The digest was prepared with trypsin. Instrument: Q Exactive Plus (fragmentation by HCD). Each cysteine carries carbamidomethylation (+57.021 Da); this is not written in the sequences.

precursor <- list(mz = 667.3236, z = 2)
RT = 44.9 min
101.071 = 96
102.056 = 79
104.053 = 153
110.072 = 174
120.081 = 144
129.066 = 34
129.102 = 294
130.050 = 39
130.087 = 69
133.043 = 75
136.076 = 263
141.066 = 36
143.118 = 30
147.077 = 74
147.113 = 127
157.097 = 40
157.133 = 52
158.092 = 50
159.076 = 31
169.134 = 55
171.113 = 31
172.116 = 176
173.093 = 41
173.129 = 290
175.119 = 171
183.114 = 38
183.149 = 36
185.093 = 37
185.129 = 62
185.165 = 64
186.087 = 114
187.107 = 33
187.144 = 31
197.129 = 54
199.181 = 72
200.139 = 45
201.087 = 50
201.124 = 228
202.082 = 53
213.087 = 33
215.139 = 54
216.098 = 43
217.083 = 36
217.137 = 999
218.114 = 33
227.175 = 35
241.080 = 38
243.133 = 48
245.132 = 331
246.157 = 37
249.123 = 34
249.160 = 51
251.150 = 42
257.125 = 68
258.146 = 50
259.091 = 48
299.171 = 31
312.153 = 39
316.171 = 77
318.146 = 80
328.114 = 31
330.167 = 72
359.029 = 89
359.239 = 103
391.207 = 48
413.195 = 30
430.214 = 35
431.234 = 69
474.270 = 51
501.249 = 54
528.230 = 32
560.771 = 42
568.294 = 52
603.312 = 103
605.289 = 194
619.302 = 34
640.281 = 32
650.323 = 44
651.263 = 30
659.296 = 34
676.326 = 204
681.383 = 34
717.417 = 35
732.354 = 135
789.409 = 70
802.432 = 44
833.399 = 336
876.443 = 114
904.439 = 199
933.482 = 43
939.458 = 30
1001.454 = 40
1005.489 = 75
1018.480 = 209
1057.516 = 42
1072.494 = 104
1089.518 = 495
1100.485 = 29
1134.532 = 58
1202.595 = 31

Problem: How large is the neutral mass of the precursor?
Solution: Taking the proton mass 1.00728 off the m/z and then multiplying by 2 gives 1332.633 Da.

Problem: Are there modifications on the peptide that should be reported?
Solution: None to report.

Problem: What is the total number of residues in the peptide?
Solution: 12 residues long.

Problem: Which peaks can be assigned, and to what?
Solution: 102.056 E immonium, 104.053 M immonium, 157.133 int IA-CO, 158.092 y1-NH3, 173.093 int AT, 175.119 y1, 185.129 int IA, 186.087 int AN, 217.137 a2, 241.080 int EE-H2O, 245.132 b2, 246.157 y2, 257.125 int ANA, 259.091 int EE, 299.171 int IAN, 316.171 b3, 359.239 y3, 430.214 b4, 474.270 y4, 501.249 b5, 603.312 y5, 732.354 y6, 833.399 y7, 904.439 y8, 1001.454 y9-NH3, 1018.480 y9, 1072.494 y10-NH3, 1089.518 y10, 1202.595 y11

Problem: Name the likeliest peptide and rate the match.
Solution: MIANATEEDIAR - firm